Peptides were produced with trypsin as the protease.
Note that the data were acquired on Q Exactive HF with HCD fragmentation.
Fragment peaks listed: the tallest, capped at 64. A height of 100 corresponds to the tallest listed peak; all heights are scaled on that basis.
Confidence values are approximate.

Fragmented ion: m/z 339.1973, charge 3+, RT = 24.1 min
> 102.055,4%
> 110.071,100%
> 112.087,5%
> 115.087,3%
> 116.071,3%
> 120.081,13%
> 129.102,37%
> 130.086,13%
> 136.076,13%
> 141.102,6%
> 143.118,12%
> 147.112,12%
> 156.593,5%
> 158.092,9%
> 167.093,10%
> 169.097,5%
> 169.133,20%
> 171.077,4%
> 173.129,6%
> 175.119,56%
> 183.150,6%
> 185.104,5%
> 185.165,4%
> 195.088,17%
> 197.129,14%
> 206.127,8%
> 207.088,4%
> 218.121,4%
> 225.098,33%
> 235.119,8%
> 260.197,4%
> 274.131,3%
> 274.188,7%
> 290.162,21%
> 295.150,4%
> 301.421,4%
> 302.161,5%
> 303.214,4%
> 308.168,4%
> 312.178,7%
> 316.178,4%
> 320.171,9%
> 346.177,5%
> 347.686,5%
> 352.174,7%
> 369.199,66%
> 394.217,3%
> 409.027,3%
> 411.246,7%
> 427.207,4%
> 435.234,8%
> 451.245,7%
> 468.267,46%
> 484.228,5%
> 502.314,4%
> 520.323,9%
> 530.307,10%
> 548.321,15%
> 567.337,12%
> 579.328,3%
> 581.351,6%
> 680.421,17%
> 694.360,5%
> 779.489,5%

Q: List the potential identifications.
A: HSLPLVGHR
Est. probability: 99%

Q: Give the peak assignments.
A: H immonium 110.071, R-NH3 immonium 112.087, y2(2+) 156.593, y1-NH3 158.092, internal-GH-CO 167.093, y1 175.119, y3(2+) 185.104, internal-GH 195.088, b2-H2O 207.088, b4(2+) 218.121, b2 225.098, y2-NH3 295.150, y2 312.178, b3-H2O 320.171, y3-NH3 352.174, y3 369.199, b4 435.234, y4-NH3 451.245, y4 468.267, a5 520.323, b5-H2O 530.307, b5 548.321, y5 581.351
Likely also present: HPVIGVHVR, charge 3, m/z 338.54; its peaks: b2 235.119, y2 274.188, y3 411.246, y5 567.337, y6 680.421, y7 779.489